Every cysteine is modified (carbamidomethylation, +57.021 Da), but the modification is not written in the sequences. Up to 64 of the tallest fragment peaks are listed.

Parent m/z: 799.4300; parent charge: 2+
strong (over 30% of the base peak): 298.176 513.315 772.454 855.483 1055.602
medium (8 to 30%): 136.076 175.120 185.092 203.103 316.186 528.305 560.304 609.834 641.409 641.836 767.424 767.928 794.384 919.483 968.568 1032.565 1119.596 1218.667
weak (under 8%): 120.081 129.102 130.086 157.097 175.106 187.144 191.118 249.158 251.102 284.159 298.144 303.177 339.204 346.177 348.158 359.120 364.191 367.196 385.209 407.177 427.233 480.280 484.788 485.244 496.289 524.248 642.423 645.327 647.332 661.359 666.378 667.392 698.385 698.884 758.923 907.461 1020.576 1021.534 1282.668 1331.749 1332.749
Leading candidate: TTLYSLM(ox)MKPIQR (0.90)
Modified residues: oxidation on M7
Formula: C70H120N18O20S2
Monoisotopic mass: 1596.8368 Da
Precursor mass error: +5.4 ppm
Matched intensity: 84%
Species: Homo sapiens
Precursor neutral mass: 1596.845 Da
Identified fragments: y4 (513.315) | y9-CH4SO (1055.602) | y7-CH4SO (855.483) | b3-H2O (298.176) | y6 (772.454) | y5 (641.409) | parent-CH4SO++ isotope (767.928) | b2-H2O (185.092) | y8-CH4SO (968.568) | y9 (1119.596) | y1 (175.120) | y10-CH4SO (1218.667) | parent-CH4SO++ (767.424) | y7 (919.483) | y10-CH4SO++ (609.834) | y9-CH4SO++ (528.305) | b3 (316.186) | y8 (1032.565) | immonium Y (136.076) | y9++ (560.304) | b2 (203.103) | y10++ (641.836) | y11-CH4SO++ (666.378) | y10 (1282.668) | y2 (303.177) | a2 (175.106) | b6-H2O (661.359) | y4-NH3 (496.289) | int. M(ox)MK (407.177) | int. SLM(ox) (348.158) | int. PIQ (339.204) | int. YS (251.102) | b9-CH4SO (1021.534) | y11-CH4SO isotope (1332.749) | y11-CH4SO (1331.749) | y11++ (698.385)

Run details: Taxon: Homo sapiens. Proteins were digested with trypsin. The data were collected using HCD fragmentation.